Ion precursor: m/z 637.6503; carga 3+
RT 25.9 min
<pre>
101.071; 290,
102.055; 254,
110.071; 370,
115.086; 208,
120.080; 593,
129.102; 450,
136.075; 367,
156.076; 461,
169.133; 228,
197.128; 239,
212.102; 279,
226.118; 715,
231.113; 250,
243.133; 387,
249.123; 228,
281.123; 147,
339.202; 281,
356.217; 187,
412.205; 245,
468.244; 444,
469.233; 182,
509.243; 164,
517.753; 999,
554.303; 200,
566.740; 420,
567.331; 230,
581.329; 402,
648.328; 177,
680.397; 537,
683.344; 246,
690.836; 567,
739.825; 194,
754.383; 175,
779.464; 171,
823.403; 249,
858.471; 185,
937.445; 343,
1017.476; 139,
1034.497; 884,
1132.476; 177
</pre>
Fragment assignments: 156.076 [y1], 554.303 [y4], 683.344 [y5], 754.383 [y6], 1132.476 [y9], 566.740 [y9^2+], 197.128 [b2], 680.397 [b6], 779.464 [b7], 823.403 [y7-H3PO4], 412.205 [y7-H3PO4^2+], 937.445 [y8-H3PO4], 1034.497 [y9-H3PO4], 517.753 [y9-H3PO4^2+], 169.133 [a2], 212.102 [internal-PN], 226.118 [internal-PQ], 243.133 [internal-LE], 339.202 [internal-PQL], 356.217 [internal-LEI], 468.244 [internal-PQLE], 581.329 [internal-PQLEI], 101.071 [immonium Q], 102.055 [immonium E], 110.071 [immonium H]
Possible identities: {"VPQLEIVPNS[+79.9663]AEERLH": "99%"}
Molecular formula: C80H132N23O29P
Monoisotopic mass: 1909.9299 Da
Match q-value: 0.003
From protein: Alpha-S1-casein (CSN1S1, P02662)
Residues: 121-136
Protein's organism: Bos taurus

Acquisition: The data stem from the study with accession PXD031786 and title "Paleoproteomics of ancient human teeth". Sample: Homo sapiens. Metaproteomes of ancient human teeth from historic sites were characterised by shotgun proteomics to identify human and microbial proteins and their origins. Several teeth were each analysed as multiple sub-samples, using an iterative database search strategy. Sample conditions: material: ancient tooth. Protease for the digest: trypsin. Mass spectrometer: Orbitrap Exploris 480.